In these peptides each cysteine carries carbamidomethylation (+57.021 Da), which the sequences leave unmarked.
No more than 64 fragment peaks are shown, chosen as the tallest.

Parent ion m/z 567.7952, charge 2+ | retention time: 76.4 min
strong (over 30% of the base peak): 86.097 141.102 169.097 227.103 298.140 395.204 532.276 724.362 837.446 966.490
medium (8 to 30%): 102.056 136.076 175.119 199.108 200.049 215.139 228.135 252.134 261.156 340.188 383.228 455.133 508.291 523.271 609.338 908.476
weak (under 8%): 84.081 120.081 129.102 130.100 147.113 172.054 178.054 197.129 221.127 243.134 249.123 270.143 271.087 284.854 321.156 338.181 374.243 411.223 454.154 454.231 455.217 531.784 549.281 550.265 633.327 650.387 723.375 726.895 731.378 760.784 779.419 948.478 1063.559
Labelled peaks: 175.119 y1, 338.181 y2, 395.204 y3, 508.291 y4, 609.338 y5, 724.362 y6, 837.446 y7, 966.490 y8, 532.276 y9++, 169.097 b2, 298.140 b3, 411.223 b4, 321.156 y2-NH3, 948.478 y8-H2O, 523.271 y9-H2O++, 141.102 a2, 270.143 a3, 383.228 a4, 197.129 TI-H2O internal, 199.108 PE-CO internal, 215.139 TI internal, 227.103 PE internal, 243.134 EI internal, 340.188 PEI internal, 455.217 PEIN[Deamidated] internal, 86.097 imm. L/I, 102.056 imm. E, 136.076 imm. Y
Top hit: APEIN[Deamidated]TIGYR
Probability: 99%
Mods: deamidation on N5
Error: +3.7 ppm
Explained intensity: 81%
Cleavages seen: 9 of 9
Organism: Saccharomyces cerevisiae
Neutral mass: 1133.576 Da
Residues whose order the peaks leave open: none

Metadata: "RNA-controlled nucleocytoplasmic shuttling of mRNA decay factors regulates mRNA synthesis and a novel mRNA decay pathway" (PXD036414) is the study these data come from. Sample organism: Saccharomyces cerevisiae. Sample details: treatment: anti-FLAG pull-down (bait Xrn1-FLAG); extract: SDS-PAGE in-gel tryptic digest. The enzyme used for digestion was trypsin. MS instrument: Q Exactive | fragmentation: HCD.